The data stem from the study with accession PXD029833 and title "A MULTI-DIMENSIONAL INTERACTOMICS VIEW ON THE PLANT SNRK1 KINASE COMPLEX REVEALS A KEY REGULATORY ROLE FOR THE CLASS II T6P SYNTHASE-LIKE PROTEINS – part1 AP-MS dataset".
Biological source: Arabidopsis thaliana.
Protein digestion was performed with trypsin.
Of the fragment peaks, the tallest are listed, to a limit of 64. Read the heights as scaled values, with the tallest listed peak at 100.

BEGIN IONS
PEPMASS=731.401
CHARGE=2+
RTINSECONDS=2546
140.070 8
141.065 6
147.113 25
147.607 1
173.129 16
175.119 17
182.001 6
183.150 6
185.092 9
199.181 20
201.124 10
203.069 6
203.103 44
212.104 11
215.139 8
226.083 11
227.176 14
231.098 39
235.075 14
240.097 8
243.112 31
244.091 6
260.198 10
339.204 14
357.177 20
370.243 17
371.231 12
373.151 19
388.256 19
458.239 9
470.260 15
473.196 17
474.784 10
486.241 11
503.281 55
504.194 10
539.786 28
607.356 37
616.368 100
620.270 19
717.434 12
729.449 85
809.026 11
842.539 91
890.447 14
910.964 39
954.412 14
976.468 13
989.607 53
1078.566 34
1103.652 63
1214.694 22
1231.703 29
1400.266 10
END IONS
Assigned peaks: {"y1 +K": 147.113, "y2 +L": 260.198, "y3 +Q": 388.256, "y4 +D": 503.281, "y5 +L": 616.368, "y6 +I": 729.449, "y7 +L": 842.539, "y8 +F": 989.607, "y9 +N": 1103.652, "y10 +Q": 1231.703, "b2 +TE": 231.098, "b4 +QN": 473.196, "b5 +F": 620.270, "y3-H2O": 370.243, "y3-NH3": 371.231, "y10-NH3": 1214.694, "y10-H2O++": 607.356, "a2": 203.103, "int. LI-CO": 199.181, "int. LI": 227.176, "int. DQ": 244.091, "int. LDQ": 357.177, "int. ILDQ": 470.260}
Rank 1: TEQNFLILDQLK (99%)
Calculated monoisotopic mass: 1460.7875 Da
Intensity explained: 66%
Bonds covered: 10 of 11
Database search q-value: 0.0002